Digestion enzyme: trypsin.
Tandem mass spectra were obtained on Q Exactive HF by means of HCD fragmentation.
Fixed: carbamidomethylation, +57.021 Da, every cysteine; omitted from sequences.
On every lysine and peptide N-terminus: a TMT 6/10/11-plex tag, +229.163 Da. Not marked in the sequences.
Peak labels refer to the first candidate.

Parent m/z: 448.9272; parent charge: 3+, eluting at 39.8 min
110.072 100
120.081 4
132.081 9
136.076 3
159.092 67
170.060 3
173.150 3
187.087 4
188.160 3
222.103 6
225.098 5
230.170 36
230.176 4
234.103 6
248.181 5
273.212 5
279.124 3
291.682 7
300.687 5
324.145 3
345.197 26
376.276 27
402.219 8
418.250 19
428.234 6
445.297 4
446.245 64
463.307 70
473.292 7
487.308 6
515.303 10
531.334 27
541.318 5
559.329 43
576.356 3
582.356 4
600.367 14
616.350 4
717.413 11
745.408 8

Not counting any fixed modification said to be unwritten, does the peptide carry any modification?
No.

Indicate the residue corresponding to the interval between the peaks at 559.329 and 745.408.
The observed gap, 186.079, agrees with the residue mass of tryptophan (W), 186.079.

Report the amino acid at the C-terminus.
Lysine [K].

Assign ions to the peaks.
y1 +K 376.276; y2 +S 463.307; y3 +H 600.367; y3++ 300.687; b1 +D 345.197; b2 +T 446.245; b3 +L 559.329; b4 +W 745.408; y2-H2O 445.297; y3-H2O 582.356; y3-H2O++ 291.682; b2-H2O 428.234; b3-H2O 541.318; a2 418.250; a3 531.334; a4 717.413; HS internal 225.098; WH internal 324.145; imm H 110.072; imm W 159.092; whole tag 230.170

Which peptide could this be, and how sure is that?
DTLWHSK (very strong)

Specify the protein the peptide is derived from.
Erbin (ERBIN, Q96RT1), residues 989 to 995.

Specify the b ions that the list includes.
b1, b2, b3 and b4.

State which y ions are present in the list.
y1, y2 and y3.